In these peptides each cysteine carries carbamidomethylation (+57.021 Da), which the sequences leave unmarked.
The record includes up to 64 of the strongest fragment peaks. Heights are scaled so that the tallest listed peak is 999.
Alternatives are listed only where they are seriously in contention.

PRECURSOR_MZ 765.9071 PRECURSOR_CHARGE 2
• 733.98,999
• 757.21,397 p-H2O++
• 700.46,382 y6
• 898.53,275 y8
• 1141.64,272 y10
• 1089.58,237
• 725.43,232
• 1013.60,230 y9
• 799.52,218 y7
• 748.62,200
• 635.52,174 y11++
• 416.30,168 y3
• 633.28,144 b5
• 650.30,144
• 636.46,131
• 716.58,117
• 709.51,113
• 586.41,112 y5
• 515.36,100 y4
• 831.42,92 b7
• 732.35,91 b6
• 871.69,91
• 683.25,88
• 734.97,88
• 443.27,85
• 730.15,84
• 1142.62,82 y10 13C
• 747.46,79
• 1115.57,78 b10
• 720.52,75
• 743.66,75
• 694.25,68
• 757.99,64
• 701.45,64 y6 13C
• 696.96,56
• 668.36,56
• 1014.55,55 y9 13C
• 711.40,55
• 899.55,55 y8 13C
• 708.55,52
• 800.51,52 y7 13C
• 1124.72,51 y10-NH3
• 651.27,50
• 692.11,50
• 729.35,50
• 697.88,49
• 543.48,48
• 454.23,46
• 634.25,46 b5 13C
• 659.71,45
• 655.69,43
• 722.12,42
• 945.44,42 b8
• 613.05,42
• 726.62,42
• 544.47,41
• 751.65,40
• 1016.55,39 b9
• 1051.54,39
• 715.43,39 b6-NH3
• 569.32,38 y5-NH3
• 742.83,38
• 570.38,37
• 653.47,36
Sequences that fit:
  M(ox)NKQDVVNAVRQL (99%)
Mods: oxidation on M1
Elemental formula: C63H111N21O21S
Error: +0.8 ppm
Bond coverage: 9 of 12
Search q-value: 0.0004
Species: Homo sapiens
Precursor neutral mass: 1529.800 Da
Residues whose order the peaks leave open: M1-N2, R11-L13

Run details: Organism(s): Homo sapiens. Conditions of this sample: method: Orbitrap Fusion Lumos, chymotrypsin digest, CID. Proteolytic enzyme: chymotrypsin. Which fragmentation method? CID. The fragment scans are low resolution (about ±0.5 m/z).